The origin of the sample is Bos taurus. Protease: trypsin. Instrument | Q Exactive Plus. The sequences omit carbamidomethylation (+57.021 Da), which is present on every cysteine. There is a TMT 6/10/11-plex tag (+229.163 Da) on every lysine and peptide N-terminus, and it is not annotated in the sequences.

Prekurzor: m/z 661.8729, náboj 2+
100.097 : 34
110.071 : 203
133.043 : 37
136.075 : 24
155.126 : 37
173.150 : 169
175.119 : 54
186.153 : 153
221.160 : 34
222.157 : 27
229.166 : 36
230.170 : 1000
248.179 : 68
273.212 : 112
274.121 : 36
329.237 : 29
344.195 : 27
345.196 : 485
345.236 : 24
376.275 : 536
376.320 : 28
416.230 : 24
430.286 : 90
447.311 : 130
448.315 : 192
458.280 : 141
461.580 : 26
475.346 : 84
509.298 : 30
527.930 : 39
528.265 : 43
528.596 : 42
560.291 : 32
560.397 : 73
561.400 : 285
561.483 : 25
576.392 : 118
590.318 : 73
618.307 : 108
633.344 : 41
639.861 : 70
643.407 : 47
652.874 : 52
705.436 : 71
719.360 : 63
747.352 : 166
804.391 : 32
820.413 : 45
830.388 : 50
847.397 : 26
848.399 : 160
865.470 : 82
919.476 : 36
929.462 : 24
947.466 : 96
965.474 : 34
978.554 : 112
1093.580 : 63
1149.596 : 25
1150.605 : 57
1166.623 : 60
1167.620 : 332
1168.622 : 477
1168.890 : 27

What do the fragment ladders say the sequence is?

The 2+ precursor ion, m/z 661.8729, has neutral mass 1321.731 Da.

Series: y; read from: C-terminus; start: water plus a proton (19.018):
y1 376.275: +357.257 = K(+229.16)
y2 475.346: +99.071 = V
y3 576.392: +101.046 = T
y4 705.436: +129.044 = E
y5 865.470: +160.034 = C(+57.02)
y6 978.554: +113.084 = L/I
From the end of the y ladder to the whole peptide (MH+): 344.18 = D with the terminal +229.16

The b series goes from the N-terminus, and its starting value is a proton (1.007):
b1 345.196: +344.189 = D with the terminal +229.16
b2 458.280: +113.084 = L/I
b3 618.307: +160.027 = C(+57.02)
b4 747.352: +129.045 = E
b5 848.399: +101.047 = T
b6 947.466: +99.067 = V
Last b -> MH+ - H2O (whole peptide): 357.26 = K(+229.16)

Answer: the peptide is DLCETVK, with calculated mass 1321.732 Da. The ladders do not distinguish L from I.

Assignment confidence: secure
Interpreted peaks:
133.043: immonium C(cam)
230.170: tag ion
345.196: b1
376.275: y1
430.286: a2
458.280: b2
475.346: y2
576.392: y3
590.318: a3
618.307: b3
652.874: precursor-H2O++
705.436: y4
719.360: a4
747.352: b4
830.388: b5-H2O
848.399: b5
865.470: y5
919.476: a6
929.462: b6-H2O
947.466: b6
978.554: y6